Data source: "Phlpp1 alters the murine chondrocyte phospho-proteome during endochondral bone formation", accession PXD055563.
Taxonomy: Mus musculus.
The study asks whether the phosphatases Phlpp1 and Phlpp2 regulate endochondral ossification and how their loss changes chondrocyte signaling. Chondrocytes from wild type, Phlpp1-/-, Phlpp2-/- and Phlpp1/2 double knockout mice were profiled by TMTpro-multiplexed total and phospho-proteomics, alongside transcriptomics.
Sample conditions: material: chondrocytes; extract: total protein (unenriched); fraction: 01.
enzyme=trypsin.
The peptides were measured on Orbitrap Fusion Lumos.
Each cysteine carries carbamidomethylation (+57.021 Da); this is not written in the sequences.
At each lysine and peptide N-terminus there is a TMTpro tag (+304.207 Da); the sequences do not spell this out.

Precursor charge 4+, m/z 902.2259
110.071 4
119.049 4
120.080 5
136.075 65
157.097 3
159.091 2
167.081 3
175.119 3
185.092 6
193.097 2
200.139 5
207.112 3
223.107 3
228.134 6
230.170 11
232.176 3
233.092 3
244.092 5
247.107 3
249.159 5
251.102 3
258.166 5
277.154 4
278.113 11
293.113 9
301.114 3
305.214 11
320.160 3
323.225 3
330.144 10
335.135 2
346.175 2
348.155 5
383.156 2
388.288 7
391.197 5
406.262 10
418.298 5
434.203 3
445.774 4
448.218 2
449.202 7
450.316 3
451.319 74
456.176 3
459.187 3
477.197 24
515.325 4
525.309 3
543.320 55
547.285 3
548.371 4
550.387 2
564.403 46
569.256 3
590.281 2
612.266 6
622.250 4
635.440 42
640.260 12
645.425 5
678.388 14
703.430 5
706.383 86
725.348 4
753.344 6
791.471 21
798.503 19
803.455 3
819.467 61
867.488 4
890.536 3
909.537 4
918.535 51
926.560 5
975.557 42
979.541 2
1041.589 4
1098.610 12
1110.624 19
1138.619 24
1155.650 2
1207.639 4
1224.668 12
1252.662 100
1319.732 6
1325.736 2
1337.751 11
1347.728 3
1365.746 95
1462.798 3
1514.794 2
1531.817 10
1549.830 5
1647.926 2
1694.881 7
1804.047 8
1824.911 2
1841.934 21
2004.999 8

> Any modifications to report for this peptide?
No, there is none to report.

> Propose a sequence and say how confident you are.
THYIVGYNLPSYEYLYNLGDQYALK (confidence 99%)

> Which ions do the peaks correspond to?
- 110.07: Imm-H
- 136.08: Imm-Y
- 157.10: internal VG
- 167.08: internal PS-H2O
- 185.09: internal PS
- 200.14: internal NL-CO
- 223.11: internal SY-CO
- 228.13: internal NL
- 233.09: internal SY-H2O
- 244.09: internal DQ
- 249.16: internal YI-CO
- 251.10: internal SY
- 277.15: internal YI
- 278.11: internal YN
- 293.11: internal YE
- 301.11: internal GDQ
- 305.21: cleaved tag
- 320.16: internal VGY
- 330.14: internal PSY-H2O
- 335.14: internal GYN
- 348.16: internal PSY
- 391.20: internal YNL
- 406.26: b1
- 434.20: internal VGYN
- 448.22: internal GYNL
- 451.32: y1
- 456.18: internal YEY
- 477.20: internal PSYE
- 515.33: a2
- 525.31: b2-H2O
- 543.32: b2
- 564.40: y2
- 569.26: internal YEYL
- 635.44: y3
- 640.26: internal PSYEY
- 678.39: a3
- 706.38: b3
- 753.34: internal PSYEYL
- 791.47: a4
- 798.50: y4
- 819.47: b4
- 890.54: a5
- 909.54: y5-NH3
- 918.54: b5
- 926.56: y5
- 975.56: b6
- 1041.59: y6
- 1098.61: y7
- 1110.62: a7
- 1138.62: b7
- 1224.67: a8
- 1252.66: b8
- 1325.74: y9
- 1337.75: a9
- 1347.73: b9-H2O
- 1365.75: b9
- 1462.80: b10
- 1531.82: b11-H2O
- 1549.83: b11
- 1694.88: b12-H2O
- 1824.91: b13-NH3
- 1841.93: b13
- 2005.00: b14